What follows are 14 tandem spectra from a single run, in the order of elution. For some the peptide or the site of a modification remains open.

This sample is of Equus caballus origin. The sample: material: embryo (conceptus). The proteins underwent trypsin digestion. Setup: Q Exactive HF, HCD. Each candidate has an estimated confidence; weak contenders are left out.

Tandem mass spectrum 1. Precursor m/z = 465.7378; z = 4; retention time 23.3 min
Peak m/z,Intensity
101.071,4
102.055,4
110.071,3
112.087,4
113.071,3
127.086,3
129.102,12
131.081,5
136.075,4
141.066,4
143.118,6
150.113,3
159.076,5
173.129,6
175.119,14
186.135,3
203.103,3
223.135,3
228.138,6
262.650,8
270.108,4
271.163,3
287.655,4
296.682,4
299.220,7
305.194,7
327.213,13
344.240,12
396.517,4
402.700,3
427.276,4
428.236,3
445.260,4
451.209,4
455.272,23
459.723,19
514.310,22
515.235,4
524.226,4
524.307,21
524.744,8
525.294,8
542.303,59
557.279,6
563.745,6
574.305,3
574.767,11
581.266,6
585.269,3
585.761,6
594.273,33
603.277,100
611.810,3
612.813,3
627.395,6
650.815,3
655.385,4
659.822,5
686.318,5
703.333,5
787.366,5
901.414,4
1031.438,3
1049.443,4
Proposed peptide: [+57.0215]-RLQSIGTENTEENRR (prob. 70%)
Fragment ions: 175.119 (y1+), 445.260 (y3+), 223.135 (y3++), 574.305 (y4+), 287.655 (y4++), 402.700 (y6++), 459.723 (y7++), 574.767 (y9++), 603.277 (y10++), 659.822 (y11++), 703.333 (y12++), 327.213 (b2+), 455.272 (b3+), 228.138 (b3++), 542.303 (b4+), 655.385 (b5+), 428.236 (y3-NH3+), 557.279 (y4-NH3+), 686.318 (y5-NH3+), 787.366 (y6-NH3+), 901.414 (y7-NH3+), 451.209 (y7-NH3++), 515.235 (y8-H2O++), 594.273 (y10-H2O++), 650.815 (y11-H2O++), 262.650 (b4-H2O++), 186.135 (a1+), 299.220 (a2+), 427.276 (a3+), 514.310 (a4+), 627.395 (a5+), 131.081 (internal-GT-CO), 141.066 (internal-GT-H2O), 159.076 (internal-GT), 101.071 (Imm-Q), 102.055 (Imm-E), 112.087 (Imm-R-NH3)

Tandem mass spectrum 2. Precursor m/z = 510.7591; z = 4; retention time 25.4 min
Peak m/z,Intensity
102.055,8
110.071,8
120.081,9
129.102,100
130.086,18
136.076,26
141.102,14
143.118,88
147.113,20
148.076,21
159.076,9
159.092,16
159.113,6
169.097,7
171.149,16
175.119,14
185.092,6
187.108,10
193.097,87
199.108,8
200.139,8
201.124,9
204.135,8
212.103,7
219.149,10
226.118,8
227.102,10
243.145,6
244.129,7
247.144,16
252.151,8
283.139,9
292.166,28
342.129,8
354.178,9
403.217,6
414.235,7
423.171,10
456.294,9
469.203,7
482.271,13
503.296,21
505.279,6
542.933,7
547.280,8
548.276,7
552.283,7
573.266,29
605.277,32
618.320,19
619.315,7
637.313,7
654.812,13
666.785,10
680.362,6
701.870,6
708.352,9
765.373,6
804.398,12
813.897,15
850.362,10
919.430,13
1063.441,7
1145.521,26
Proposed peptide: [+57.0215]-IKDPNAAKPEDWDERAK (prob. 55%); or IKD[+57.0215]PNAAKPEDWDERAK (prob. 10%)
Fragment ions for the first candidate: 147.113 (y1+), 503.296 (y4+), 252.151 (y4++), 618.320 (y5+), 804.398 (y6+), 919.430 (y7+), 1145.521 (y9+), 573.266 (y9++), 637.313 (y10++), 708.352 (y12++), 765.373 (y13++), 813.897 (y14++), 542.933 (y14+++), 414.235 (b3+), 129.102 (y1-H2O+), 130.086 (y1-NH3+), 200.139 (y2-H2O+), 201.124 (y2-NH3+), 243.145 (y4-H2O++), 141.102 (b2-H2O++), 199.108 (b3-NH3++), 247.144 (b4-H2O++), 143.118 (a1+), 283.139 (internal-PNA), 342.129 (internal-PED), 354.178 (internal-PNAA), 482.271 (internal-PNAAK), 102.055 (Imm-E), 159.092 (Imm-W)

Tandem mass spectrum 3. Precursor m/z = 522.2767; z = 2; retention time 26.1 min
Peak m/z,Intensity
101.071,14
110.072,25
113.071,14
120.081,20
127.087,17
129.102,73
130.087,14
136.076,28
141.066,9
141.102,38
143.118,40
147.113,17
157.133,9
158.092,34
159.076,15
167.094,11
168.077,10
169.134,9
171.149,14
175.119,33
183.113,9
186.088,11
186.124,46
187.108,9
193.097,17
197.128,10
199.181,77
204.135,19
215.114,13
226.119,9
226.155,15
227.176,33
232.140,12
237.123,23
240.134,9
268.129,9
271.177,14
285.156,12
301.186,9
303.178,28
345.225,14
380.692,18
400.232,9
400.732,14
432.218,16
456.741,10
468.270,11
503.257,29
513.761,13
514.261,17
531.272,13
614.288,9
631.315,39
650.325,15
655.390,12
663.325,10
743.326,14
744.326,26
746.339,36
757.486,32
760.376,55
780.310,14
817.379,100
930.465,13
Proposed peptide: LLADQAE[+57.0215]AR (prob. 35%)
Fragment ions: 175.119 (y1+), 432.218 (y3+), 503.257 (y4+), 631.315 (y5+), 746.339 (y6+), 817.379 (y7+), 930.465 (y8+), 227.176 (b2+), 158.092 (y1-NH3+), 614.288 (y5-NH3+), 199.181 (a2+), 513.761 (p-NH3++), 101.071 (Imm-Q), 514.261 (p-NH3++ M+1)

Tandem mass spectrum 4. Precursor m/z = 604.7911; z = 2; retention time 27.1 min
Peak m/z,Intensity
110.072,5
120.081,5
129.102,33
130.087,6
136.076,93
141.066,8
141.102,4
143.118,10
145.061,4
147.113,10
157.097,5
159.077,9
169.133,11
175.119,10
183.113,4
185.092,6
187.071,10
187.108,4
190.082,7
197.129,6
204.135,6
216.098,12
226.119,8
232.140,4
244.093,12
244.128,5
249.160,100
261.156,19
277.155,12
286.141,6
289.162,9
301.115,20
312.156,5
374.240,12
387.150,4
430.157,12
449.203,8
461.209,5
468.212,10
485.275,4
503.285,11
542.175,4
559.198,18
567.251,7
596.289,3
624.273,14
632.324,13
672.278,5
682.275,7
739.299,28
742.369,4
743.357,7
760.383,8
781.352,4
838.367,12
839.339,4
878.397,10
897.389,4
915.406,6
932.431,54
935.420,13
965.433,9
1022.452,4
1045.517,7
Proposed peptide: YID[+57.0215]QEELNK (prob. 90%)
Molecular formula: C52H81N13O20
Precursor error: -3.7 ppm
Fragment ions: 147.113 (y1+), 261.156 (y2+), 374.240 (y3+), 503.285 (y4+), 632.324 (y5+), 760.383 (y6+), 932.431 (y7+), 1045.517 (y8+), 277.155 (b2+), 449.203 (b3+), 129.102 (y1-H2O+), 130.087 (y1-NH3+), 244.128 (y2-NH3+), 485.275 (y4-H2O+), 742.369 (y6-H2O+), 743.357 (y6-NH3+), 915.406 (y7-NH3+), 249.160 (a2+), 286.141 (internal-ID[+57.0215]), 301.115 (internal-D[+57.0215]Q), 387.150 (internal-QEE), 430.157 (internal-D[+57.0215]QE), 559.198 (internal-D[+57.0215]QEE), 136.076 (Imm-Y)

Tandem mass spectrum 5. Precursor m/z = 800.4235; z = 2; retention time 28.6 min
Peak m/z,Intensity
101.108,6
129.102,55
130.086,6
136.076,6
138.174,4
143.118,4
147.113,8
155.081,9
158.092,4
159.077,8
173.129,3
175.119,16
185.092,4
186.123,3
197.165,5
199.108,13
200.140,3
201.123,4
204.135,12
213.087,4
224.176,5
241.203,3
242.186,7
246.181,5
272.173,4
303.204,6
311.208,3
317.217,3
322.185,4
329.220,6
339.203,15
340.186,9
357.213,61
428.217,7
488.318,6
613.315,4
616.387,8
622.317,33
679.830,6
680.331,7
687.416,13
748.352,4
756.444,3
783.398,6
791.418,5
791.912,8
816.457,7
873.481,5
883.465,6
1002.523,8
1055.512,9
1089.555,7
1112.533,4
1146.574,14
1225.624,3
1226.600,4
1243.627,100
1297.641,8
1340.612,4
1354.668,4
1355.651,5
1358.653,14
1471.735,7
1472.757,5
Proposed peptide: KLDPGSE[+57.0215]EAQTLVR (prob. 40%); or KLDPGSEE[+57.0215]AQTLVR (prob. 35%)
Fragment ions for the first candidate: 175.119 (y1+), 488.318 (y4+), 687.416 (y6+), 816.457 (y7+), 1002.523 (y8+), 1089.555 (y9+), 1146.574 (y10+), 1243.627 (y11+), 622.317 (y11++), 1358.653 (y12+), 679.830 (y12++), 1471.735 (y13+), 242.186 (b2+), 357.213 (b3+), 1112.533 (b10+), 158.092 (y1-NH3+), 1225.624 (y11-H2O+), 1226.600 (y11-NH3+), 613.315 (y11-H2O++), 224.176 (b2-H2O+), 339.203 (b3-H2O+), 340.186 (b3-NH3+), 101.108 (a1+), 329.220 (a3+), 791.418 (p-H2O++), 791.912 (p-NH3++), 155.081 (internal-PG), 185.092 (internal-DP-CO), 213.087 (internal-DP), 680.331 (y12++ M+1)

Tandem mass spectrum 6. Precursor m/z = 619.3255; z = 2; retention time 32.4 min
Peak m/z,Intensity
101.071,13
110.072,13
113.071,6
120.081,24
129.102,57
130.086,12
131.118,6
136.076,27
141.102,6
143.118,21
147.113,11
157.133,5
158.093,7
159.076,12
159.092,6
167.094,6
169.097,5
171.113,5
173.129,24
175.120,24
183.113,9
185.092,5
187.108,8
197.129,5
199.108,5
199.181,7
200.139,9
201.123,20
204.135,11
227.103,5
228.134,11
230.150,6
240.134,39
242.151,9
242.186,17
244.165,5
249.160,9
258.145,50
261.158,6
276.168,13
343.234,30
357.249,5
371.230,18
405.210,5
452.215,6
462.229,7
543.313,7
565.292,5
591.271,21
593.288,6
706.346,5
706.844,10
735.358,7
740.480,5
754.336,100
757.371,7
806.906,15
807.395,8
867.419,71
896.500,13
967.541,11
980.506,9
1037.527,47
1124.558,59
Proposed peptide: ISGLIYE[+57.0215]ETR (prob. 40%); or ISGLIYEE[+57.0215]TR (prob. 35%)
Fragment ions for the first candidate: 175.120 (y1+), 276.168 (y2+), 405.210 (y3+), 591.271 (y4+), 754.336 (y5+), 867.419 (y6+), 980.506 (y7+), 1037.527 (y8+), 1124.558 (y9+), 201.123 (b2+), 258.145 (b3+), 371.230 (b4+), 158.093 (y1-NH3+), 183.113 (b2-H2O+), 240.134 (b3-H2O+), 173.129 (a2+), 230.150 (a3+), 343.234 (a4+), 143.118 (internal-GL-CO), 171.113 (internal-GL), 136.076 (Imm-Y)

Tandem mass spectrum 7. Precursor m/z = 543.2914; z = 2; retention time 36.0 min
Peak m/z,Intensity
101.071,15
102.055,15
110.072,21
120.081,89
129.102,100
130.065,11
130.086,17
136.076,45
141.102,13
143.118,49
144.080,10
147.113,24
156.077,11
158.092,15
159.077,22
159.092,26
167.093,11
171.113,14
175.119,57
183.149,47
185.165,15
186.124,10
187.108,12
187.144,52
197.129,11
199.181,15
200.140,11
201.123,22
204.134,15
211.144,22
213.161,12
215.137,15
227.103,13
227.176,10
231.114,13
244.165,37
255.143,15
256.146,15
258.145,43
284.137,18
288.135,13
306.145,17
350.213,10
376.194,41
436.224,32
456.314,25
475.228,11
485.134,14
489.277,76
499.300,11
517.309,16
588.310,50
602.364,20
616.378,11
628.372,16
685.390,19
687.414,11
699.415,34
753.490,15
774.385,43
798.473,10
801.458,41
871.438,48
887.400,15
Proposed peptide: TIPWLE[+57.0215]NR (prob. 75%)
Fragment ions: 175.119 (y1+), 475.228 (y3+), 588.310 (y4+), 774.385 (y5+), 871.438 (y6+), 436.224 (y6++), 215.137 (b2+), 158.092 (y1-NH3+), 197.129 (b2-H2O+), 187.144 (a2+), 159.092 (Imm-W)

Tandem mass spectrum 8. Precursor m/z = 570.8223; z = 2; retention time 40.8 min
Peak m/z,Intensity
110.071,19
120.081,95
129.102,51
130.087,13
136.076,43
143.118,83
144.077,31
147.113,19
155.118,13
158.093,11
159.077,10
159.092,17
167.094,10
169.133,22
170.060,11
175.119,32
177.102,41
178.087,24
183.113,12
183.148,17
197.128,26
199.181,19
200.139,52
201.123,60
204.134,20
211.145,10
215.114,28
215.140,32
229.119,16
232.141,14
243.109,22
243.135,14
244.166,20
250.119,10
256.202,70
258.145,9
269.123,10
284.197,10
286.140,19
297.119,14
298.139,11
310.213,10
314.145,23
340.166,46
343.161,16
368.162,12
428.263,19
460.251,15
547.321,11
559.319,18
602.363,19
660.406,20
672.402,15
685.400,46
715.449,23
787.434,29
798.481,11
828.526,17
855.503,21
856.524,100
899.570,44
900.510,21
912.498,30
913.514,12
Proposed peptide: [+57.0215]-IDGIGTVPVGR (prob. 40%); or ID[+57.0215]GIGTVPVGR (prob. 35%)
Fragment ions for the first candidate: 175.119 (y1+), 232.141 (y2+), 428.263 (y4+), 685.400 (y7+), 798.481 (y8+), 855.503 (y9+), 286.140 (b2+), 343.161 (b3+), 158.093 (y1-NH3+), 215.114 (y2-NH3+), 143.118 (a1+), 258.145 (a2+)

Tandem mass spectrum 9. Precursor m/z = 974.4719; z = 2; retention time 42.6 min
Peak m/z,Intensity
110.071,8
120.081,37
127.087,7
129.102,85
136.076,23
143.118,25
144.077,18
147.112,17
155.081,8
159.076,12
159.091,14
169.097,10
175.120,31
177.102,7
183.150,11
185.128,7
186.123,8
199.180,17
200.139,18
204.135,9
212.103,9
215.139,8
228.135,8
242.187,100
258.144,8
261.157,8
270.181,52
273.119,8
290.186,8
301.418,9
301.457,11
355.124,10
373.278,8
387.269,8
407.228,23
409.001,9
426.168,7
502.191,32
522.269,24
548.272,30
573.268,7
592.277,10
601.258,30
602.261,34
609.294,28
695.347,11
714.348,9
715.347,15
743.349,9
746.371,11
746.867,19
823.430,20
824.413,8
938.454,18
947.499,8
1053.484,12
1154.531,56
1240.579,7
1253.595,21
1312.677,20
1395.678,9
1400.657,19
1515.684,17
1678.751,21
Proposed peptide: [+57.0215]-VLYDFVTDDTISPYSR (prob. 65%)
Fragment ions: 175.120 (y1+), 522.269 (y4+), 609.294 (y5+), 823.430 (y7+), 938.454 (y8+), 1053.484 (y9+), 1154.531 (y10+), 1253.595 (y11+), 1400.657 (y12+), 1515.684 (y13+), 1678.751 (y14+), 270.181 (b2+), 548.272 (b4+), 695.347 (b5+), 592.277 (y5-NH3+), 129.102 (a1+), 242.187 (a2+), 215.139 (internal-TI), 426.168 (internal-YDF), 120.081 (Imm-F), 136.076 (Imm-Y)

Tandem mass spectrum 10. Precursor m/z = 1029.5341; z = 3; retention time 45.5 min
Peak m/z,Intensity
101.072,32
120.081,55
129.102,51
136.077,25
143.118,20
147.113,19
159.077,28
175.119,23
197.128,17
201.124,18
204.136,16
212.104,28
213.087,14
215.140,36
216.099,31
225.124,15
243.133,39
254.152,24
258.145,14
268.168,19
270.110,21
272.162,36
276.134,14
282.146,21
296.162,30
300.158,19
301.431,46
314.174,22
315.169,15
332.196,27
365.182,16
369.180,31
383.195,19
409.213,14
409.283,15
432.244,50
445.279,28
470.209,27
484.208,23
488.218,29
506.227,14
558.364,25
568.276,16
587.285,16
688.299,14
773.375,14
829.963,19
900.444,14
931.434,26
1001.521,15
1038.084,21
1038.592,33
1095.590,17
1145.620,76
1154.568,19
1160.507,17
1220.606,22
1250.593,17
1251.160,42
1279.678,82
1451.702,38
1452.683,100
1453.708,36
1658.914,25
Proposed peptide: unassigned

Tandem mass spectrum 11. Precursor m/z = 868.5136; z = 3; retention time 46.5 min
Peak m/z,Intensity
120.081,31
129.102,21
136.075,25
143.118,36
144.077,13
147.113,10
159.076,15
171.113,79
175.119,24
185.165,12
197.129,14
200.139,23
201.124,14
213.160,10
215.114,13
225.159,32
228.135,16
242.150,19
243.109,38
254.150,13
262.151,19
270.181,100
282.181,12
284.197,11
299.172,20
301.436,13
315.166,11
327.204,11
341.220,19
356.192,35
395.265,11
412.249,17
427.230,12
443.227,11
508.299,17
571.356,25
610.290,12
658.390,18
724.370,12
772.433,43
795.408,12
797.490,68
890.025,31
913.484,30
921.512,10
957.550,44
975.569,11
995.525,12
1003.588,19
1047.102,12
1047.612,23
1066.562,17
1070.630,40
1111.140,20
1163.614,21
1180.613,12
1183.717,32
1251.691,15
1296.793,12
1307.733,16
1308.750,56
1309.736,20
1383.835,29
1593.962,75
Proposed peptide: VAVLGASGGIGQPLSLLLK[+57.0215]NSPLVSR (prob. 90%)
Molecular formula: C116H203N33O34
Precursor error: +0.7 ppm
Protein: Malate dehydrogenase (MDH2, F6TYW4)
Fragment ions: 175.119 (y1+), 262.151 (y2+), 571.356 (y5+), 658.390 (y6+), 772.433 (y7+), 957.550 (y8+), 1070.630 (y9+), 1183.717 (y10+), 1296.793 (y11+), 1383.835 (y12+), 1593.962 (y14+), 797.490 (y14++), 890.025 (y16++), 1003.588 (y19++), 1047.102 (y20++), 1111.140 (y22++), 171.113 (b2+), 270.181 (b3+), 1307.733 (b15+), 143.118 (a2+), 159.076 (internal-AS), 185.165 (internal-VL-CO), 201.124 (internal-LS), 213.160 (internal-VL), 228.135 (internal-GGI), 242.150 (internal-LGA), 284.197 (internal-AVL), 299.172 (internal-IGQ), 315.166 (internal-SGGI), 341.220 (internal-AVLG), 356.192 (internal-GIGQ), 1047.612 (y20++ M+1)

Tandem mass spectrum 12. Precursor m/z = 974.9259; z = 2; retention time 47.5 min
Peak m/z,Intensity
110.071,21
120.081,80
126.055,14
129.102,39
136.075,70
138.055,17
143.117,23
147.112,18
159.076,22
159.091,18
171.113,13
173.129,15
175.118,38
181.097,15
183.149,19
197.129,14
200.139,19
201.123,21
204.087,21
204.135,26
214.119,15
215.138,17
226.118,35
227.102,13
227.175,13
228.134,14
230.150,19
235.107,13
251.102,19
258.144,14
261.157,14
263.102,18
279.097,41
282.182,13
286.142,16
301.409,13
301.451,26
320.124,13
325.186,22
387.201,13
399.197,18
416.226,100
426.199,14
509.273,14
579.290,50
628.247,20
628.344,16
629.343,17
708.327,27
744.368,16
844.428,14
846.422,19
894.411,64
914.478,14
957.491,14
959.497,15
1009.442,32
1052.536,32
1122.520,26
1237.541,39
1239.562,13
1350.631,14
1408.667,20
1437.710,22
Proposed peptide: YDFDGLDLDWEYPGSR isolated at M+1 (prob. 99%)
Molecular formula: C89H118N20O30
Fragment ions: 175.118 (y1+), 416.226 (y4+), 579.290 (y5+), 708.327 (y6+), 894.411 (y7+), 1009.442 (y8+), 1122.520 (y9+), 1237.541 (y10+), 1350.631 (y11+), 279.097 (b2+), 399.197 (y4-NH3+), 251.102 (a2+), 143.117 (internal-GL-CO), 171.113 (internal-GL), 235.107 (internal-DF-CO), 263.102 (internal-DF), 286.142 (internal-DGL), 320.124 (internal-FDG), 120.081 (Imm-F), 136.075 (Imm-Y), 159.091 (Imm-W)

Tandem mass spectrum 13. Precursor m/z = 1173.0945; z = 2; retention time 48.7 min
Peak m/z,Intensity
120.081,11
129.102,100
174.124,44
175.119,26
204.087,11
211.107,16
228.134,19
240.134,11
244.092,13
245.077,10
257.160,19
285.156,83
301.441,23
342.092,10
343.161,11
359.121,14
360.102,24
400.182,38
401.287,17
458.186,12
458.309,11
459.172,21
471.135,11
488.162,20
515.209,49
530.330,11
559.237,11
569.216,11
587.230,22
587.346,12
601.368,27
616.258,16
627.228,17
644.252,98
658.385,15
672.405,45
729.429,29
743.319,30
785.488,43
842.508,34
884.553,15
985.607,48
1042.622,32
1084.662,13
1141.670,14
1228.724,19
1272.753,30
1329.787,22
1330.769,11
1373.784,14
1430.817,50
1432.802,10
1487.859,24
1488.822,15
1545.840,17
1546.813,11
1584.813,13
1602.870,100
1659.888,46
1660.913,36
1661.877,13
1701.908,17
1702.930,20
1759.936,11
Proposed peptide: [+57.0215]-VQDDEVGDGTTSVTVLAAELLR (prob. 40%); or VQDD[+57.0215]EVGDGTTSVTVLAAELLR (prob. 15%); or VQD[+57.0215]DEVGDGTTSVTVLAAELLR (prob. 10%); or VQDDE[+57.0215]VGDGTTSVTVLAAELLR (prob. 10%)
Fragment ions for the first candidate: 175.119 (y1+), 401.287 (y3+), 530.330 (y4+), 601.368 (y5+), 672.405 (y6+), 785.488 (y7+), 884.553 (y8+), 985.607 (y9+), 1084.662 (y10+), 1272.753 (y12+), 1373.784 (y13+), 1430.817 (y14+), 1545.840 (y15+), 1602.870 (y16+), 285.156 (b2+), 400.182 (b3+), 515.209 (b4+), 644.252 (b5+), 743.319 (b6+), 627.228 (b5-NH3+), 129.102 (a1+), 257.160 (a2+), 616.258 (a5+), 244.092 (internal-QD), 245.077 (internal-DE), 342.092 (internal-DDE-H2O), 359.121 (internal-QDD), 360.102 (internal-DDE), 459.172 (internal-DDEV), 488.162 (internal-QDDE)

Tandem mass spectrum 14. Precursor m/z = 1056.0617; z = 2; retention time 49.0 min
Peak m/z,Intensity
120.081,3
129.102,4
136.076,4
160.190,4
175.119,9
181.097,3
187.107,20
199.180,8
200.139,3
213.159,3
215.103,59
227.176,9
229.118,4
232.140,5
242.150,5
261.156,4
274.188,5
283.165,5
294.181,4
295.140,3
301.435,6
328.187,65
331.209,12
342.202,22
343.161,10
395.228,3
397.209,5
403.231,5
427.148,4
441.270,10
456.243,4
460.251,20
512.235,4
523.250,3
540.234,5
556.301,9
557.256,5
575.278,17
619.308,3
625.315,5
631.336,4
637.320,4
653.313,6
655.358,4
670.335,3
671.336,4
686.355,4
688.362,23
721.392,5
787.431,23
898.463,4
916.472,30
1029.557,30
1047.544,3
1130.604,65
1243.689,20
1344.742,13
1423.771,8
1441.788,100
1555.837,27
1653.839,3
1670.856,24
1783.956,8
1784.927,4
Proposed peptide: DVILDNPTLTLEVLDE[+57.0215]VR (prob. 45%); or DVILDNPTLTLEVLD[+57.0215]EVR (prob. 25%)
Fragment ions for the first candidate: 175.119 (y1+), 274.188 (y2+), 460.251 (y3+), 575.278 (y4+), 688.362 (y5+), 787.431 (y6+), 916.472 (y7+), 1029.557 (y8+), 1130.604 (y9+), 1243.689 (y10+), 1344.742 (y11+), 1441.788 (y12+), 721.392 (y12++), 1555.837 (y13+), 1670.856 (y14+), 1783.956 (y15+), 215.103 (b2+), 328.187 (b3+), 441.270 (b4+), 556.301 (b5+), 670.335 (b6+), 1423.771 (b13+), 671.336 (y5-NH3+), 898.463 (y7-H2O+), 1653.839 (y14-NH3+), 653.313 (b6-NH3+), 187.107 (a2+), 1047.544 (p-NH3++), 199.180 (internal-IL-CO), 213.159 (internal-VI), 227.176 (internal-IL), 229.118 (internal-LD), 342.202 (internal-ILD), 343.161 (internal-LDN), 456.243 (internal-ILDN)